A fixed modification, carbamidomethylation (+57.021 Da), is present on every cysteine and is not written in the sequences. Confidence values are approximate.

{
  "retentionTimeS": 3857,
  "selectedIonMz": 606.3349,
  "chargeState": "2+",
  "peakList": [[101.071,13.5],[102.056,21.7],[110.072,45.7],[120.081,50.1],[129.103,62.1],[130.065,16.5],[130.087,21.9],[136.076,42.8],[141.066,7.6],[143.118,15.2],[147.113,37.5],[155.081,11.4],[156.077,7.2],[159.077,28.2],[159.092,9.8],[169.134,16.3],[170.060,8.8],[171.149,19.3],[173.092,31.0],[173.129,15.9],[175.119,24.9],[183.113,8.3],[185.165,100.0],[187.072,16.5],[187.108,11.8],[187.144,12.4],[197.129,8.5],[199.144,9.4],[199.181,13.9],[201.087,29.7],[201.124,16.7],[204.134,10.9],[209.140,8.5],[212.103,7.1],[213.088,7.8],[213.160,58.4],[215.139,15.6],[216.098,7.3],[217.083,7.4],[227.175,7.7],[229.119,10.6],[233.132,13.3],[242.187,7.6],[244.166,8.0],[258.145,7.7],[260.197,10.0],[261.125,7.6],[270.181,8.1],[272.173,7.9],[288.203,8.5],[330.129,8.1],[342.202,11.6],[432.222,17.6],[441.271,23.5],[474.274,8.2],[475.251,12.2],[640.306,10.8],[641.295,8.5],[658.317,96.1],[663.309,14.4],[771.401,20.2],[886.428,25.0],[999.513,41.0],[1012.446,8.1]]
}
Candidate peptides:
- VIIDIPEGGNGK (confident, 99%)
Theoretical neutral mass: 1210.6558 Da
Protein: SH3 domain-containing protein 19 (SH3D19, Q5HYK7)
Residues: 551-562
Order not shown by the fragments: V1-I2, P6-E7, G8-N10
Peak annotations:
y1: 147.11
y2: 204.13
y5: 432.22
y7: 658.32
y8: 771.40
y9: 886.43
y10: 999.51
b2: 213.16
b4: 441.27
y1-18: 129.10
y1-17: 130.09
y2-17: 187.11
y7-18: 640.31
y7-17: 641.30
a2: 185.17
int IID: 342.20
imm. E: 102.06

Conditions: Taxonomy: Homo sapiens. Conditions of this sample: material: saliva; clinical group: healthy; fraction: 2. Digestion of the proteins employed trypsin. These are HCD spectra.